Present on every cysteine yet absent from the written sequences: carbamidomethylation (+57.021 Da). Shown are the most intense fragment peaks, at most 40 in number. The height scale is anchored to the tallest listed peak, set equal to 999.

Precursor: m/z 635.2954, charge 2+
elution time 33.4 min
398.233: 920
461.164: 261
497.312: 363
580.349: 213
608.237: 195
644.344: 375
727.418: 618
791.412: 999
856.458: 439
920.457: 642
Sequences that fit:
1) EGYEFM[+15.9949]VGPPK, probability 99%
Theoretical neutral mass: 1268.5747 Da
Cleavages seen: 5 of 10
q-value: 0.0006
Precursor neutral mass: 1268.576 Da
Stretches of unproven order: E1-Y3, G8-K11
What each peak is:
398.233: 920 <y4>
461.164: 261 <b4-H2O>
497.312: 363 <y5>
580.349: 213 <y6-CH4SO>
608.237: 195 <b5-H2O>
644.344: 375 <y6>
727.418: 618 <y7-CH4SO>
791.412: 999 <y7>
856.458: 439 <y8-CH4SO>
920.457: 642 <y8>

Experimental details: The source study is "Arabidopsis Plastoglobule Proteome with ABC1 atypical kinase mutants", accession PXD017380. The specimen is from Arabidopsis thaliana. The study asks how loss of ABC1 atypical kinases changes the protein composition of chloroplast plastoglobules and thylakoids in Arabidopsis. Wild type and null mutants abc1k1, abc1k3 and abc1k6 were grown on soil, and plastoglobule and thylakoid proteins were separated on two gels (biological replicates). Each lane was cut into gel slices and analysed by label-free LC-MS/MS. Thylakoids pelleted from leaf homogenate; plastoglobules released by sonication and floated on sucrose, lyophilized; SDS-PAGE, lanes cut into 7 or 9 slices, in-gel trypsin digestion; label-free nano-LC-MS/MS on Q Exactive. Recorded for this sample: strain: Col-0; time: 2.5 weeks growth; medium: soil, 16 hour photoperiod. The protein sample was treated with trypsin for digestion. The mass spectrometer used for acquisition was Q Exactive.